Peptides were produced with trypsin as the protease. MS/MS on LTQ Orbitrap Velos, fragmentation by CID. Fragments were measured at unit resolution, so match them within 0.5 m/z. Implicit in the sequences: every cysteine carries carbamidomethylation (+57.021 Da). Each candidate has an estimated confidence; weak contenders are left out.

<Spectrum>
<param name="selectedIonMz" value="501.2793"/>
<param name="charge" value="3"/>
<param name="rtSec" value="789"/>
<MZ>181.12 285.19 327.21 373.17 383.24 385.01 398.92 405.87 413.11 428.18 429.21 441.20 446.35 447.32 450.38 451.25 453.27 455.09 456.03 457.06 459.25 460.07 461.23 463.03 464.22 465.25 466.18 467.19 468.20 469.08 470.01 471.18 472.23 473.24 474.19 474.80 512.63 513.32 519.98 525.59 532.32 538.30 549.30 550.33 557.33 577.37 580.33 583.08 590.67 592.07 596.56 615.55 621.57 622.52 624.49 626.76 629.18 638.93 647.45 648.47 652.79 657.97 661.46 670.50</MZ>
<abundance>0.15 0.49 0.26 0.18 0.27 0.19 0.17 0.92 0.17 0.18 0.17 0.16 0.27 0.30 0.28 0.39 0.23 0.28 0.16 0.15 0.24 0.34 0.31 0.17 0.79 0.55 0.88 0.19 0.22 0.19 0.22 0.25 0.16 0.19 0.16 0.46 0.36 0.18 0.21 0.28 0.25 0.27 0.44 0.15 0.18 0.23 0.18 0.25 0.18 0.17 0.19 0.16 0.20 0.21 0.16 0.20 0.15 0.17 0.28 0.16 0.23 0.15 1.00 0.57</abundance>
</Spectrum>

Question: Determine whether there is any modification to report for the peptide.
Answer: Yes. Modification entry: a heavy SILAC label on R1, a heavy SILAC label on R9 and a heavy SILAC label on R13.

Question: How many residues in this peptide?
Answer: The peptide is 13 residues long.

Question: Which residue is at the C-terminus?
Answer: R, arginine.

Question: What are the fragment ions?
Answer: b12++ at 661.46 | y4 at 464.22 | y12++ at 670.50 | b5 at 549.30 | y9++ at 512.63 | y10++ at 577.37 | b9++ at 519.98 | b5 M+1 at 550.33 | y1 at 181.12

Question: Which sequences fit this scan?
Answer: R[Label:13C(6)]SVEAPTER[Label:13C(6)]PGER[Label:13C(6)] (prob. 99%)

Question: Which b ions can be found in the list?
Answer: b5, b9 and b12.

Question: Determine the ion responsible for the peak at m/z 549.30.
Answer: For m/z 549.30, the assignment is b5: the first 5 residues (RSVEA), charge 1+.